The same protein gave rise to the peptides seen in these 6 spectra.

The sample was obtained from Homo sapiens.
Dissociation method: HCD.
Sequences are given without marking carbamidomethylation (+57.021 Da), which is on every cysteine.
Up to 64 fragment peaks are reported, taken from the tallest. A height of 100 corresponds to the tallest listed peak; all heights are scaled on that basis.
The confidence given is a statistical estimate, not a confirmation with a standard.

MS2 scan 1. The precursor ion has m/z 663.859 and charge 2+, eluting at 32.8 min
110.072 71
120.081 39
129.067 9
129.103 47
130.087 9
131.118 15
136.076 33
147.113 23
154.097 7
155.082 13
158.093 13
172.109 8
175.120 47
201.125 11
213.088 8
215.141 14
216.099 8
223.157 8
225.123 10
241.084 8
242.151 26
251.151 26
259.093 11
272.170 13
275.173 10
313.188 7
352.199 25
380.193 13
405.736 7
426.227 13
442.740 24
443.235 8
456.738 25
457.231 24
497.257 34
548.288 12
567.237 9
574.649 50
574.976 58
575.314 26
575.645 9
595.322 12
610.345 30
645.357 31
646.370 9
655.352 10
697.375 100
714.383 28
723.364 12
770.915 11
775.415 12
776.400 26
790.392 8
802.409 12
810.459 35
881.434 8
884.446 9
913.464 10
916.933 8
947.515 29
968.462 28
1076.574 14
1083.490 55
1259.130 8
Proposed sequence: HLEHLSLAHNR - 0.99
Peak assignments:
Imm-H 110.072
y_1-NH3 158.093
y_1 175.120
a_2 223.157
b_2 251.151
a_3 352.199
b_3 380.193
y_7++ 405.736
y_3 426.227
y_4 497.257
y_10++ 595.322
y_5 610.345
parent-NH3++ 655.352
y_6 697.375
y_7 810.459
y_8 947.515
y_9 1076.574

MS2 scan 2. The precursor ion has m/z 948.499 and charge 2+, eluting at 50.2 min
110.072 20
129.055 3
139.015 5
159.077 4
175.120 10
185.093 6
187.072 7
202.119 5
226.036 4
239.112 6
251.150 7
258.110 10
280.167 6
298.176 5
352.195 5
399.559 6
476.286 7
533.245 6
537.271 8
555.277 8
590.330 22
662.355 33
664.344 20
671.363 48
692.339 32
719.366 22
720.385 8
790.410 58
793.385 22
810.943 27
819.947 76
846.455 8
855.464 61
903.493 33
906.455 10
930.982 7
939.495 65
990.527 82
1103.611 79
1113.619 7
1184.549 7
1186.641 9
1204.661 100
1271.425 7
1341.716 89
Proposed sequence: GEAPSLHTLSLAENSLTR - 0.99
Peak assignments:
Imm-H 110.072
a_2 159.077
y_1 175.120
int. PS 185.093
b_2 187.072
int. HT 239.112
int. LH 251.150
b_3 258.110
int. PSL-H2O 280.167
int. PSL 298.176
y_4 476.286
b_6-H2O 537.271
b_6 555.277
y_5 590.330
y_12-H2O++ 662.355
a_7 664.344
y_12++ 671.363
b_7 692.339
y_6 719.366
y_7 790.410
b_8 793.385
y_15-H2O++ 810.943
y_15++ 819.947
y_16-H2O++ 846.455
y_16++ 855.464
y_8 903.493
parent-H2O++ 939.495
y_9 990.527
y_10 1103.611
y_11-H2O 1186.641
y_11 1204.661
y_12 1341.716

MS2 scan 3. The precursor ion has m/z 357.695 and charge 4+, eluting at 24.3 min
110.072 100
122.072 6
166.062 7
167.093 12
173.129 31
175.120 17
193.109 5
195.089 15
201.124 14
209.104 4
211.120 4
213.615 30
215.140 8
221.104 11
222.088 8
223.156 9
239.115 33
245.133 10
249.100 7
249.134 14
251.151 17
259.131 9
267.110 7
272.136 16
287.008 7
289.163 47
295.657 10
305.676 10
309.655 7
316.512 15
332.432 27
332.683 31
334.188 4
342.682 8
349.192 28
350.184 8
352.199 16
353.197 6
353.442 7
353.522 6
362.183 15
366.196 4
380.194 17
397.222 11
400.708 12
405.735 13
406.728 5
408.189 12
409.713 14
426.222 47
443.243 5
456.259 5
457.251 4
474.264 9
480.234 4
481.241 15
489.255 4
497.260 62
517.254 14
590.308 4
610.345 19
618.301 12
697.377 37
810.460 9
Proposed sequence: THLEHLSLAHNR - 0.99
Peak assignments:
Imm-H 110.072
int. LS-CO 173.129
y_1 175.120
int. LS 201.124
int. AH 209.104
a_2 211.120
y_3++ 213.615
b_2-H2O 221.104
int. HL-CO 223.156
b_2 239.115
int. EH-H2O 249.100
y_4++ 249.134
int. HL 251.151
int. EH 267.110
y_2-NH3 272.136
y_2 289.163
y_5++ 305.676
b_5++ 309.655
y_8+++ 316.512
y_11++++ 332.432
y_11++++ M+1 332.683
b_3-H2O 334.188
y_6++ 349.192
b_3 352.199
int. HLE-H2O 362.183
b_6++ 366.196
int. HLE 380.194
y_10+++ 397.222
b_7-H2O++ 400.708
y_7++ 405.735
b_7++ 409.713
y_3 426.222
b_8-H2O++ 457.251
y_8++ 474.264
y_4-NH3 480.234
b_4 481.241
y_4 497.260
int. HLEH 517.254
a_5 590.308
y_5 610.345
b_5 618.301
y_6 697.377
y_7 810.460

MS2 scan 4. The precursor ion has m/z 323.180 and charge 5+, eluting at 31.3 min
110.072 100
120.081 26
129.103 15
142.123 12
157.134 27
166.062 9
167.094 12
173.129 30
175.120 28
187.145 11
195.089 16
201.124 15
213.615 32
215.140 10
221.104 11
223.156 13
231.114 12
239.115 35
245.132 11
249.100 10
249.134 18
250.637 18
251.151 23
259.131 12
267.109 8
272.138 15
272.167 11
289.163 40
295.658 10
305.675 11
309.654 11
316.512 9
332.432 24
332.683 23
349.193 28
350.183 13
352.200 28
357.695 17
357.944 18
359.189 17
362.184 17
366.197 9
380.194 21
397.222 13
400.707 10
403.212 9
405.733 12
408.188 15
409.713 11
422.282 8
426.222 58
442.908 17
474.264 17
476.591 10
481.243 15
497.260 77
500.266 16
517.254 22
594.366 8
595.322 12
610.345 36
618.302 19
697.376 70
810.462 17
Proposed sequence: ALTHLEHLSLAHNR - 0.90
Peak assignments:
Imm-H 110.072
a_2 157.134
int. LS-CO 173.129
y_1 175.120
int. LT-CO 187.145
int. LS 201.124
y_3++ 213.615
int. LT 215.140
int. TH-H2O 221.104
int. HL-CO 223.156
int. TH 239.115
int. EH-H2O 249.100
y_4++ 249.134
int. HL 251.151
int. EH 267.109
y_2-NH3 272.138
y_2 289.163
y_5++ 305.675
y_8+++ 316.512
y_6++ 349.193
int. LTH 352.200
int. HLE-H2O 362.184
int. HLE 380.194
y_10+++ 397.222
y_7++ 405.733
y_3 426.222
y_11+++ 442.908
y_8++ 474.264
y_12+++ 476.591
int. THLE 481.243
y_4 497.260
int. HLEH 517.254
y_10++ 595.322
y_5 610.345
y_6 697.376
y_7 810.462

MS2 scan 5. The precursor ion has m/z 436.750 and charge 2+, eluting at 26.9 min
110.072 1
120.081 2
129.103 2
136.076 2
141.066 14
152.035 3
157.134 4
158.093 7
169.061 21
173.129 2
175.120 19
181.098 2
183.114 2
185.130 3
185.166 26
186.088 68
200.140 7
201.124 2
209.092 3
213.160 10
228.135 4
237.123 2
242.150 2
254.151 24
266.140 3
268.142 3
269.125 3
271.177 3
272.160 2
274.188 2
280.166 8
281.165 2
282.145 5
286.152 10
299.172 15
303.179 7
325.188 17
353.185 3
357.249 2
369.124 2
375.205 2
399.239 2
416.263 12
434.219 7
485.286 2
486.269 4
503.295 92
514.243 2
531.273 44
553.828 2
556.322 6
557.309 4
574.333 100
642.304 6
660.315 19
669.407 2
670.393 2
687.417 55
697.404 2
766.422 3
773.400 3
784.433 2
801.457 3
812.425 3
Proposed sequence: ANLASLQR - 0.90
Peak assignments:
int. LA-CO 157.134
a_2 158.093
b_2-NH3 169.061
int. SL-CO 173.129
y_1 175.120
int. SL-H2O 183.114
int. LA 185.130
b_2 186.088
int. NL-CO 200.140
int. SL 201.124
int. NL 228.135
int. LQ 242.150
int. LAS-H2O 254.151
a_3 271.177
int. LAS 272.160
b_3-H2O 281.165
b_3-NH3 282.145
y_2-NH3 286.152
b_3 299.172
y_2 303.179
b_4-NH3 353.185
y_3-NH3 399.239
y_3 416.263
y_4-H2O 485.286
y_4-NH3 486.269
y_4 503.295
y_5-H2O 556.322
y_5-NH3 557.309
y_5 574.333
y_6-H2O 669.407
y_6-NH3 670.393
y_6 687.417
y_7-NH3 784.433
y_7 801.457

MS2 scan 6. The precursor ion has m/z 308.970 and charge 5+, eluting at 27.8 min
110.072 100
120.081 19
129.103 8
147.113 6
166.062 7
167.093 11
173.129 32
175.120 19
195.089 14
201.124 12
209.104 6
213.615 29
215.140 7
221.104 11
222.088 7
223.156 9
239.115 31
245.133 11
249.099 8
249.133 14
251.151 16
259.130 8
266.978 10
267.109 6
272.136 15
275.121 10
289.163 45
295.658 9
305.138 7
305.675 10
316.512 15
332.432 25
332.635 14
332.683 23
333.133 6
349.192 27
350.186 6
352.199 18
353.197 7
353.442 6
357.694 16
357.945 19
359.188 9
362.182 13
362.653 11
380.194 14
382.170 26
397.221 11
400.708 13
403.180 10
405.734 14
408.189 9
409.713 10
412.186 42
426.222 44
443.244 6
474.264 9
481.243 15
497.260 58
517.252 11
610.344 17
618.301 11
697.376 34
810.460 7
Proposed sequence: LTHLEHLSLAHNR - 0.90
Peak assignments:
Imm-H 110.072
int. LS-CO 173.129
y_1 175.120
int. LS 201.124
int. AH 209.104
y_3++ 213.615
b_2 215.140
int. TH-H2O 221.104
int. HL-CO 223.156
int. TH 239.115
int. EH-H2O 249.099
y_4++ 249.133
int. HL 251.151
int. EH 267.109
y_2-NH3 272.136
y_2 289.163
y_5++ 305.675
y_8+++ 316.512
y_6++ 349.192
b_3 352.199
int. HLE-H2O 362.182
int. HLE 380.194
y_10+++ 397.221
y_7++ 405.734
y_3 426.222
y_8++ 474.264
int. THLE 481.243
y_4 497.260
int. HLEH 517.252
y_5 610.344
y_6 697.376
y_7 810.460

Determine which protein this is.
Transforming growth factor beta activator LRRC32 (LRRC32, Q14392).

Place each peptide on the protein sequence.
ALTHLEHLSLAHNR (95-108), LTHLEHLSLAHNR (96-108), THLEHLSLAHNR (97-108), HLEHLSLAHNR (98-108), GEAPSLHTLSLAENSLTR (146-163), ANLASLQR (407-414).

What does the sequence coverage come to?
6%, that is 40 of 662 residues.